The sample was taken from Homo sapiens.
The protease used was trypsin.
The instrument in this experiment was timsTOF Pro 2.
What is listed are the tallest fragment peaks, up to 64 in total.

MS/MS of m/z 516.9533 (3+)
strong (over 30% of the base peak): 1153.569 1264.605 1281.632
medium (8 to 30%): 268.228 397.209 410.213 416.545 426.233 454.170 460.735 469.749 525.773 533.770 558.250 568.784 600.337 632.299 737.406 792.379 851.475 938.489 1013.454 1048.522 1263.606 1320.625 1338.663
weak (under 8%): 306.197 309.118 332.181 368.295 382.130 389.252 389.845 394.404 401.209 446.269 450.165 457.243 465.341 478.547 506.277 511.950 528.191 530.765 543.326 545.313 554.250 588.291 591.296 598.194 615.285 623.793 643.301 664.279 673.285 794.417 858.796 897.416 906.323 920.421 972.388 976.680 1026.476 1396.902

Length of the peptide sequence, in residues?
Length: 15 residues.

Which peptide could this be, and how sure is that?
1. (+210.20)-GQSQSGGHGPGGGKK, 85%

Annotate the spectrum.
b1 268.228, a2 368.295, y4 389.252, y10²⁺ 426.233, y5 446.269, y11-H2O²⁺ 460.735, y11²⁺ 469.749, y12²⁺ 533.770, y6 543.326, y13-NH3²⁺ 568.784, y7 600.337, y8 737.406, y9 794.417, y11 938.489, y12-H2O 1048.522, y13 1153.569, y14-H2O 1263.606, y14-NH3 1264.605, y14 1281.632

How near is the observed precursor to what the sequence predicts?
The calculated m/z is 516.9546, so the error is -2.5 ppm.

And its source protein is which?
26S proteasome regulatory subunit 4 (PSMC1, P62191), residues 2 to 16.

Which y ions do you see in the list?
y4, y5, y6, y7, y8, y9, y10, y11, y12, y13 and y14.

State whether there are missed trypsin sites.
After K14; 1 in total.